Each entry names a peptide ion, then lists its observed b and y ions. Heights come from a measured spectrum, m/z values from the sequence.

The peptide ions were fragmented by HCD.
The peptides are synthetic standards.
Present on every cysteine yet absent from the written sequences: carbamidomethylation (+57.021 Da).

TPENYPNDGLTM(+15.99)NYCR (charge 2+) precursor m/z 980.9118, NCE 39
175.12 (33.7) (y(1))
199.11 (100.0) (b(2))
328.15 (63.2) (b(3))
335.15 (23.9) (y(2))
442.19 (58.9) (b(4))
498.21 (17.6) (y(3))
605.26 (14.4) (b(5))
612.26 (37.9) (y(4))
759.29 (3.5) (y(5))
760.32 (2.8) (y(12)^2+)
860.34 (9.6) (y(6))
1030.44 (20.0) (y(8))
1145.47 (3.4) (y(9))
1356.57 (13.0) (y(11))

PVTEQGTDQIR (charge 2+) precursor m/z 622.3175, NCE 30
175.12 (20.3) (y(1))
197.13 (52.2) (b(2))
288.20 (3.9) (y(2))
298.18 (14.7) (b(3))
409.21 (5.5) (y(7)^2+)
416.26 (12.9) (y(3))
427.22 (12.3) (b(4))
524.26 (6.5) (y(9)^2+)
531.29 (6.7) (y(4))
555.28 (10.4) (b(5))
689.36 (39.2) (y(6))
817.42 (32.3) (y(7))
946.46 (23.3) (y(8))
1047.51 (100.0) (y(9))
1146.57 (16.4) (y(10))

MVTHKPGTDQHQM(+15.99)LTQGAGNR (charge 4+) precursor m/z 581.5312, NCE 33
175.12 (9.8) (y(1))
209.11 (6.1) (y(4)^2+)
231.12 (18.2) (b(2))
301.65 (5.7) (y(6)^2+)
332.16 (8.1) (b(3))
346.18 (21.9) (y(3))
417.22 (18.7) (y(4))
454.22 (10.8) (b(12)^3+)
474.24 (100.0) (y(5))
503.23 (31.6) (b(13)^3+)
574.61 (7.9) (b(15)^3+)
576.27 (24.7) (y(16)^3+)
597.32 (11.4) (b(5))
602.30 (58.5) (y(6))
617.29 (11.2) (b(16)^3+)
680.82 (13.8) (b(12)^2+)
698.34 (23.3) (y(19)^3+)
703.35 (28.6) (y(7))
731.36 (18.1) (y(20)^3+)
754.34 (10.9) (b(13)^2+)
863.90 (40.1) (y(16)^2+)
927.95 (7.4) (y(17)^2+)

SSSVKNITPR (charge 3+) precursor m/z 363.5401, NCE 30
136.59 (1.2) (y(2)^2+)
175.07 (28.9) (b(2))
175.12 (65.6) (y(1))
272.17 (80.9) (y(2))
302.16 (1.4) (b(6)^2+)
361.17 (2.0) (b(4))
364.72 (36.4) (y(6)^2+)
373.22 (46.4) (y(3))
414.26 (5.7) (y(7)^2+)
457.77 (16.0) (y(8)^2+)
486.30 (39.1) (y(4))
489.27 (7.5) (b(5))
501.29 (13.8) (y(9)^2+)
600.35 (100.0) (y(5))
603.31 (14.5) (b(6))
716.39 (4.4) (b(7))
728.44 (40.1) (y(6))
827.51 (1.5) (y(7))

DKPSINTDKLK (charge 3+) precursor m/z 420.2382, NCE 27
147.11 (6.0) (y(1))
194.65 (1.8) (y(3)^2+)
244.13 (10.0) (b(2))
252.16 (0.5) (y(4)^2+)
260.20 (3.4) (y(2))
302.69 (3.8) (y(5)^2+)
328.17 (1.9) (b(6)^2+)
341.18 (1.4) (b(3))
359.71 (6.5) (y(6)^2+)
378.70 (1.1) (b(7)^2+)
388.29 (4.8) (y(3))
416.25 (1.7) (y(7)^2+)
428.21 (13.2) (b(4))
459.77 (3.6) (y(8)^2+)
503.32 (8.2) (y(4))
508.29 (100.0) (y(9)^2+)
541.30 (7.8) (b(5))
556.80 (1.7) (b(10)^2+)
604.37 (13.9) (y(5))
655.34 (2.4) (b(6))
718.41 (12.5) (y(6))
756.39 (1.5) (b(7))
831.49 (4.1) (y(7))
871.42 (1.3) (b(8))
918.53 (4.5) (y(8))

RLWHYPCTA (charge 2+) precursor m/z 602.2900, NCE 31
191.10 (6.5) (y(2))
270.19 (2.7) (b(2))
297.17 (7.5) (b(4)^2+)
351.13 (8.2) (y(3))
378.70 (21.5) (b(5)^2+)
427.23 (7.0) (b(6)^2+)
448.19 (46.0) (y(4))
456.27 (6.7) (b(3))
507.24 (18.8) (b(7)^2+)
593.33 (48.8) (b(4))
611.25 (10.7) (y(5))
756.39 (100.0) (b(5))

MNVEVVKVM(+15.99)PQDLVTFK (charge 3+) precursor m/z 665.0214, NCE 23
147.11 (9.6) (y(1))
246.09 (56.5) (b(2))
294.18 (3.6) (y(2))
345.16 (16.3) (b(3))
474.20 (6.0) (b(4))
474.26 (6.9) (y(8)^2+)
494.30 (2.2) (y(4))
523.77 (3.3) (b(9)^2+)
573.27 (3.5) (b(5))
597.32 (2.4) (y(10)^2+)
607.38 (3.3) (y(5))
636.33 (3.0) (b(11)^2+)
661.36 (16.7) (y(11)^2+)
672.34 (2.6) (b(6))
710.90 (40.5) (y(12)^2+)
722.41 (6.3) (y(6))
760.43 (55.8) (y(13)^2+)
824.95 (88.6) (y(14)^2+)
874.49 (100.0) (y(15)^2+)
899.50 (3.8) (b(8))
931.51 (28.3) (y(16)^2+)
947.52 (16.4) (y(8))
1094.56 (3.3) (y(9))
1193.62 (5.3) (y(10))

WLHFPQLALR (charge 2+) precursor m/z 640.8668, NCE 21
175.12 (3.4) (y(1))
300.17 (3.4) (b(2))
437.23 (29.3) (b(3))
491.29 (100.0) (y(8)^2+)
547.83 (4.1) (y(9)^2+)
584.30 (26.7) (b(4))
697.44 (43.3) (y(6))
844.50 (30.1) (y(7))
981.56 (13.3) (y(8))

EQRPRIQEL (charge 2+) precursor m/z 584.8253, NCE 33
132.10 (6.8) (y(1))
258.11 (6.3) (b(2))
261.14 (1.7) (y(2))
334.19 (6.2) (b(5)^2+)
390.73 (4.1) (b(6)^2+)
414.21 (12.5) (b(3))
454.76 (9.2) (b(7)^2+)
456.27 (2.2) (y(7)^2+)
519.28 (28.3) (b(8)^2+)
520.30 (100.0) (y(8)^2+)
658.39 (1.1) (y(5))
755.44 (38.5) (y(6))

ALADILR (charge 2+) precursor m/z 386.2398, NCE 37
175.12 (71.3) (y(1))
185.13 (36.5) (b(2))
288.20 (15.0) (y(2))
401.29 (84.3) (y(3))
516.31 (34.5) (y(4))
587.35 (100.0) (y(5))
700.44 (4.6) (y(6))

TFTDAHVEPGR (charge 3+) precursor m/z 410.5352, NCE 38
175.12 (45.8) (y(1))
329.19 (100.0) (y(3))
347.69 (39.9) (y(6)^2+)
383.20 (27.1) (y(7)^2+)
458.24 (40.3) (y(4))
491.24 (22.8) (y(9)^2+)
557.30 (76.4) (y(5))
694.36 (17.1) (y(6))